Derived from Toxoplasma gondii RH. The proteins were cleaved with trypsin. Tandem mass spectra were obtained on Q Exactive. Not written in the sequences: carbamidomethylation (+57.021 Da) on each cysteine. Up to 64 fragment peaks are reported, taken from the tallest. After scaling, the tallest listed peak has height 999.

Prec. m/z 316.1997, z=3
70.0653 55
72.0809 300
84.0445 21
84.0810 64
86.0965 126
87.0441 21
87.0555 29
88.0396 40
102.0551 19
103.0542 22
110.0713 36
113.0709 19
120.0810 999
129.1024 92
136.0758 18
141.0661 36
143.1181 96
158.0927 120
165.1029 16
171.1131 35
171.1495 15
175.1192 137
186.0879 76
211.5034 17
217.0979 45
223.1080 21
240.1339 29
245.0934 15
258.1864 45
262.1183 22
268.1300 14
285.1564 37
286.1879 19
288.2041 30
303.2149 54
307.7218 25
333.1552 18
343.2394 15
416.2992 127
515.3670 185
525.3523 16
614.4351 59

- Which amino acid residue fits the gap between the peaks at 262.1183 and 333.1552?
  The spacing of 71.0369 matches alanine (A), whose residue mass is 71.0371.

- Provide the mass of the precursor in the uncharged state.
  The neutral mass is 945.577 Da, from (m/z − 1.00728) × 3.

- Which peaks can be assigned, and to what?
  72.0809 immonium V
84.0810 immonium K-NH3
86.0965 immonium L/I
87.0555 immonium N
120.0810 immonium F
143.1181 int(AV-CO)
158.0927 y1-NH3
171.1131 int(AV)
175.1192 y1
186.0879 int(NA)
245.0934 b2-NH3
258.1864 y4^2
262.1183 b2
285.1564 int(NAV)
286.1879 y2-NH3
303.2149 y2
307.7218 y5^2
333.1552 b3
343.2394 y6^2
416.2992 y3
515.3670 y4
614.4351 y5

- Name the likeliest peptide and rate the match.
  FNAVVLKR [99%]

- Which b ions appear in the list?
  b2 and b3.

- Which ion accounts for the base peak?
  The peak at m/z 120.0810 is assigned to immonium F, which represents the immonium ion of phenylalanine.

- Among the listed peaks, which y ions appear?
  y1, y2, y3, y4, y5 and y6.

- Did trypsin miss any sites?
  1, C-terminal to K7.